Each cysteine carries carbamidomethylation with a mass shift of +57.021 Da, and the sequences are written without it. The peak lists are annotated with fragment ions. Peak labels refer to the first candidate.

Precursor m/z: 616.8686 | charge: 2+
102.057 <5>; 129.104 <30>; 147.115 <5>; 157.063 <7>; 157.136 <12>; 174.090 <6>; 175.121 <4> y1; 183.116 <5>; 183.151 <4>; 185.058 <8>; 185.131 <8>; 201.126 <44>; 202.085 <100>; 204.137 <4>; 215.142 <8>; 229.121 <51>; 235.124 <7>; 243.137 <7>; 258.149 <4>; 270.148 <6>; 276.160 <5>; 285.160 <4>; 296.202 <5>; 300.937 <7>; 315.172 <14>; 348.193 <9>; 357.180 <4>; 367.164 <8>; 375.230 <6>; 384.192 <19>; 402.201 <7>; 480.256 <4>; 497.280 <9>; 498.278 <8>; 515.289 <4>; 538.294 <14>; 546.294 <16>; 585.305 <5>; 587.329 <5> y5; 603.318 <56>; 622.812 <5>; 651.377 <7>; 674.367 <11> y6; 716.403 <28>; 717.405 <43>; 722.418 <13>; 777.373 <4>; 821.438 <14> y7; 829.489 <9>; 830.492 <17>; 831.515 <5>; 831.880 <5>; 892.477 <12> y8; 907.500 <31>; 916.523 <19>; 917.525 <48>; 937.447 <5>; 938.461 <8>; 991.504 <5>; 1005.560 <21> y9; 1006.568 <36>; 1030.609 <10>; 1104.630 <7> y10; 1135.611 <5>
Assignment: KVLAFSIANNR
Conf.: 90%
Alternatives: none found
PTMs: none
Chemical formula: C55H93N17O15
Theoretical neutral mass: 1231.7037 Da
Backbone bonds with an ion: 7 of 10
Looks chimeric with: SNISLIGPTGSGK, 2+, precursor 615.85. Ions: y1 147.115, b2 202.085, y2 204.137, b3 315.172, y4 348.193, b4 402.201, b5 515.289, y6 546.294, y7 603.318, y8 716.403, y9 829.489, y10 916.523

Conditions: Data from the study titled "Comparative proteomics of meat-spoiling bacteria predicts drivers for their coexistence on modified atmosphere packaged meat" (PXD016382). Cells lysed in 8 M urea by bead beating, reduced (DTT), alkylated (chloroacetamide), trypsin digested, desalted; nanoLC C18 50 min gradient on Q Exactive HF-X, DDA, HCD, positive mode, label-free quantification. Conditions of this sample: material: bacterial cells; medium: meat simulation medium; time: exponential growth phase. Digestion was done with trypsin. Fragment spectra were generated by HCD and measured on Q Exactive HF-X.